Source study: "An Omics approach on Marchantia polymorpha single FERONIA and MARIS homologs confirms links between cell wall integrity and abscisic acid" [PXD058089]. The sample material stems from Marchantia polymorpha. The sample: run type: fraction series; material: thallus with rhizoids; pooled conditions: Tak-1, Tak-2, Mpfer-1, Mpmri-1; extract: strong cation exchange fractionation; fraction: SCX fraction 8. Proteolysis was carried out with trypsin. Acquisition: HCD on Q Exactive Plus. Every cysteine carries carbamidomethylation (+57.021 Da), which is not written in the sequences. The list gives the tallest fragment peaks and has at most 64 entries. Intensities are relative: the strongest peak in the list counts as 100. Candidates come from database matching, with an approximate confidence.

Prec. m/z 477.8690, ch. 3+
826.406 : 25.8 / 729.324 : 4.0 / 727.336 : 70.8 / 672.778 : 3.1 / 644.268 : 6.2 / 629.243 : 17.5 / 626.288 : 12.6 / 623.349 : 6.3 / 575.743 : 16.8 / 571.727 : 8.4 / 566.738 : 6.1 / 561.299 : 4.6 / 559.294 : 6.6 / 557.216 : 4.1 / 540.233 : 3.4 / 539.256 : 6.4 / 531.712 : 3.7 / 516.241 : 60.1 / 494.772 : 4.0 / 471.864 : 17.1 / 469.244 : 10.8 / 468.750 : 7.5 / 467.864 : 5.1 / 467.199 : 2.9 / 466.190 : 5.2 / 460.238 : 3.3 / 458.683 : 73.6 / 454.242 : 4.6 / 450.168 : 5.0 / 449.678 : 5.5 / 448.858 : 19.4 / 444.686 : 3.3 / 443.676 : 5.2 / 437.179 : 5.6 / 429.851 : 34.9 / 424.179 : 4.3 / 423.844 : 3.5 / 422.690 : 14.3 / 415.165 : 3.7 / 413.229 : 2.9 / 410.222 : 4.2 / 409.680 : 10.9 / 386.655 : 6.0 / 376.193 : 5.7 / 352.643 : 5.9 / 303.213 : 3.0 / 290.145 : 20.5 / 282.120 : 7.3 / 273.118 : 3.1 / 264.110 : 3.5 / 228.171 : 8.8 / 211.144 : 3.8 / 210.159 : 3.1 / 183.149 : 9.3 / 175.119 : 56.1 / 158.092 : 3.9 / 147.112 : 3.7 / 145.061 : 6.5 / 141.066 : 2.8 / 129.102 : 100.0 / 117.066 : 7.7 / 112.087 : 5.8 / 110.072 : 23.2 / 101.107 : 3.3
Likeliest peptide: SGHANAKPDPEDR with a calcium ion in place of two protons (+37.947 Da); the site is not settled (90%)
Protein match: Peptidase C14 caspase domain-containing protein (AXG93_237s1000, A0A176VKF0) | Location: 287-299
Peak assignments:
826.406 : 25.8 <n/a> / 729.324 : 4.0 <n/a> / 727.336 : 70.8 <n/a> / 672.778 : 3.1 <y12++> / 644.268 : 6.2 <y11++> / 629.243 : 17.5 <b12++> / 626.288 : 12.6 <n/a> / 623.349 : 6.3 <n/a> / 575.743 : 16.8 <y10++> / 571.727 : 8.4 <b11++> / 566.738 : 6.1 <y10-H2O++> / 561.299 : 4.6 <n/a> / 559.294 : 6.6 <n/a> / 557.216 : 4.1 <n/a> / 540.233 : 3.4 <n/a> / 539.256 : 6.4 <n/a> / 531.712 : 3.7 <y9-NH3++> / 516.241 : 60.1 <y4> / 494.772 : 4.0 <n/a> / 471.864 : 17.1 <parent-H2O+++> / 469.244 : 10.8 <n/a> / 468.750 : 7.5 <n/a> / 467.864 : 5.1 <n/a> / 467.199 : 2.9 <b5> / 466.190 : 5.2 <n/a> / 460.238 : 3.3 <n/a> / 458.683 : 73.6 <b9++> / 454.242 : 4.6 <n/a> / 450.168 : 5.0 <int(AKPD[+37.9469])> / 449.678 : 5.5 <b9-H2O++> / 448.858 : 19.4 <y12+++> / 444.686 : 3.3 <n/a> / 443.676 : 5.2 <n/a> / 437.179 : 5.6 <n/a> / 429.851 : 34.9 <y11+++> / 424.179 : 4.3 <n/a> / 423.844 : 3.5 <n/a> / 422.690 : 14.3 <n/a> / 415.165 : 3.7 <n/a> / 413.229 : 2.9 <n/a> / 410.222 : 4.2 <n/a> / 409.680 : 10.9 <n/a> / 386.655 : 6.0 <n/a> / 376.193 : 5.7 <n/a> / 352.643 : 5.9 <n/a> / 303.213 : 3.0 <n/a> / 290.145 : 20.5 <y2> / 282.120 : 7.3 <b3> / 273.118 : 3.1 <y2-NH3> / 264.110 : 3.5 <b3-H2O> / 228.171 : 8.8 <n/a> / 211.144 : 3.8 <n/a> / 210.159 : 3.1 <n/a> / 183.149 : 9.3 <n/a> / 175.119 : 56.1 <y1> / 158.092 : 3.9 <y1-NH3> / 147.112 : 3.7 <n/a> / 145.061 : 6.5 <b2> / 141.066 : 2.8 <n/a> / 129.102 : 100.0 <n/a> / 117.066 : 7.7 <a2> / 112.087 : 5.8 <R-NH3 immonium> / 110.072 : 23.2 <H immonium> / 101.107 : 3.3 <K immonium>